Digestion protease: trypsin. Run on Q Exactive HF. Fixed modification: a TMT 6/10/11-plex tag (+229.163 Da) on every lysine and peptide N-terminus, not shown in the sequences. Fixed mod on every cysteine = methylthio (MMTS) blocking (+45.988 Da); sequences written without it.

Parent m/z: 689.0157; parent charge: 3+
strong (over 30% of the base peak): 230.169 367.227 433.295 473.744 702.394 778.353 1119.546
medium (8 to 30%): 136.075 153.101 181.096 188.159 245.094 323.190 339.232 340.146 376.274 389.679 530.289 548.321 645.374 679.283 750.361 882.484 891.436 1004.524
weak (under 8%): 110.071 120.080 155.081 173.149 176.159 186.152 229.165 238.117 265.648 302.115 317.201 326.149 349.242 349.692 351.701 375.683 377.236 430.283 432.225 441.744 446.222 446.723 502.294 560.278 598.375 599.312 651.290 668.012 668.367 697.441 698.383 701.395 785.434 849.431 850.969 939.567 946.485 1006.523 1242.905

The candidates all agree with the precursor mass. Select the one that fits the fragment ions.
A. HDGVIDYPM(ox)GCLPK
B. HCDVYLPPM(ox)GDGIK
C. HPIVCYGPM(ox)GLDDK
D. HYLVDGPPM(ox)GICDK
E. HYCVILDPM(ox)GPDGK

E, HYCVILDPM(ox)GPDGK. How many b and y ions does each candidate match? 2 for A, 4 for B, 2 for C, 4 for D and 22 for E.

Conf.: high, 99%
What each peak is:
376.274: y1
433.295: y2
548.321: y3
645.374: y4
323.190: y4^2
702.394: y5
351.701: y5^2
849.431: y6
946.485: y7
473.744: y7^2
367.227: b1
530.289: b2
265.648: b2^2
679.283: b3
340.146: b3^2
778.353: b4
389.679: b4^2
891.436: b5
446.222: b5^2
1004.524: b6
1119.546: b7
560.278: b7^2
785.434: y6-64
882.484: y7-64
441.744: y7-64^2
339.232: a1
502.294: a2
651.290: a3
750.361: a4
155.081: internal GP
245.094: internal PM(ox)
302.115: internal PM(ox)G
110.071: imm. H
136.075: imm. Y
230.169: whole tag